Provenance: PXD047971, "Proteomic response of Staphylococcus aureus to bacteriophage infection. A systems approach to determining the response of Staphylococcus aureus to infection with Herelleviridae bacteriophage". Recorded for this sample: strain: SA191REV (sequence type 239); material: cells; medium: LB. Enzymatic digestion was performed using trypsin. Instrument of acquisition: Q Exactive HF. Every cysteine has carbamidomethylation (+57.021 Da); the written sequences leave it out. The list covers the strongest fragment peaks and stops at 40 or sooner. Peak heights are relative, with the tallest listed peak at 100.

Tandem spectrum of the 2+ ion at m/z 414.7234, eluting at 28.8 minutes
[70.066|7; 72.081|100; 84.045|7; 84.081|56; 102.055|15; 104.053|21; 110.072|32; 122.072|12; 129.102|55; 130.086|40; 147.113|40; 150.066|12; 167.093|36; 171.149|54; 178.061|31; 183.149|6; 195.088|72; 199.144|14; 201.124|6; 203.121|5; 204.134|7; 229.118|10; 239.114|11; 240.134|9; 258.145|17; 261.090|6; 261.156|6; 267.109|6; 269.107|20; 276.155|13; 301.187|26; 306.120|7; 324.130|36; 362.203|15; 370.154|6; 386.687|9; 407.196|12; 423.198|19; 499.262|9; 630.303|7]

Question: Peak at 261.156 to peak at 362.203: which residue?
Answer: The interval measures 101.047 and matches threonine (T), residue mass 101.048.

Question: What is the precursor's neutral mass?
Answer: Using (m/z − 1.00728) × 2, the mass is 827.432 Da.

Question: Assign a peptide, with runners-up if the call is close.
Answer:
#1 VVMHTNK (99%)

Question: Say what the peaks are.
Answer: 72.081 (V immonium), 84.081 (K-17 immonium), 104.053 (M immonium), 110.072 (H immonium), 129.102 (y1-18), 130.086 (y1-17), 147.113 (y1), 171.149 (a2), 199.144 (b2), 261.156 (y2), 362.203 (y3), 370.154 (internal MHT), 499.262 (y4), 630.303 (y5)

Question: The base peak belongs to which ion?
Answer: That's V immonium at m/z 72.081, in other words the immonium ion of valine.